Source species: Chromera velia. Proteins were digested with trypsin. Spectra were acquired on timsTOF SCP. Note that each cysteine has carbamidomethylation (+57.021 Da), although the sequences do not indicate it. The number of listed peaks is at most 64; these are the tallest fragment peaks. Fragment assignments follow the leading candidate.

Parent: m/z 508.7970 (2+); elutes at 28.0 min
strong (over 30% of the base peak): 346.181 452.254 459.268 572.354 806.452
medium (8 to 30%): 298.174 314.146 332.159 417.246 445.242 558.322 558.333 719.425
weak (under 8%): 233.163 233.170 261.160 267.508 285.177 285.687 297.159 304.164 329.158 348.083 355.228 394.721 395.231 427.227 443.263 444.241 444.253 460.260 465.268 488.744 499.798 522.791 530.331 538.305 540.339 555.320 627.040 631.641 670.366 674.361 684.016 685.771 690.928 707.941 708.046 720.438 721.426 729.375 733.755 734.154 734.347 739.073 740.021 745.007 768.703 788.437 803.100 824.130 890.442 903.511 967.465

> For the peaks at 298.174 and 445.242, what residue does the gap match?
Spacing 147.068 -> phenylalanine (F), residue mass 147.068.

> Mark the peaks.
346.181,y3 +GNR
459.268,y4 +L
572.354,y5 +L
719.425,y6 +F
806.452,y7 +S
903.511,y8 +P
452.254,y8^2+
298.174,b3 +LPS
445.242,b4 +F
558.333,b5 +L
329.158,y3-NH3
555.320,y5-NH3
788.437,y7-H2O
394.721,y7-H2O^2+
427.227,b4-H2O
530.331,a5
499.798,p-H2O^2+
233.163,int(FL-CO)
261.160,int(FL)
332.159,int(PSF)

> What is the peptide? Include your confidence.
LPSFLLGNR
Certainty: 99%

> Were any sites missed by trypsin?
The peptide contains none.

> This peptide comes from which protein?
photosystem I (psaB, D9IXI4), residues 205 to 213.

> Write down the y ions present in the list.
y3, y4, y5, y6, y7 and y8.